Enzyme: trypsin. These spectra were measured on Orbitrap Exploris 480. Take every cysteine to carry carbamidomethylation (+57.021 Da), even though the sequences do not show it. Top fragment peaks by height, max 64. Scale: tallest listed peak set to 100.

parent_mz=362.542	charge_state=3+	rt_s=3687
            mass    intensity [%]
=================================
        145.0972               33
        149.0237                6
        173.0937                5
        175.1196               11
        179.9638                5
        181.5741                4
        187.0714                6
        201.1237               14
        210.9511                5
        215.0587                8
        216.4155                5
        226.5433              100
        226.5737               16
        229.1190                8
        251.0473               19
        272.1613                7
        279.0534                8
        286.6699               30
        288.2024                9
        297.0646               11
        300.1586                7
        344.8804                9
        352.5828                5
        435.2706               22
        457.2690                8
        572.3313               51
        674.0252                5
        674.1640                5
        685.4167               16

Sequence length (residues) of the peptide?
Its length is 9 residues.

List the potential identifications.
1. TADLIHFLR: 0.99

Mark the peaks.
572.3313 = y4; 145.0972 = a2; 286.6699 = y4^2; 435.2706 = y3; 685.4167 = y5; 201.1237 = internal DL-CO; 175.1196 = y1; 288.2024 = y2; 457.2690 = y7^2; 229.1190 = internal DL; 300.1586 = internal ADL; 187.0714 = internal AD; 173.0937 = b2

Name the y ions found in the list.
y1, y2, y3, y4, y5 and y7.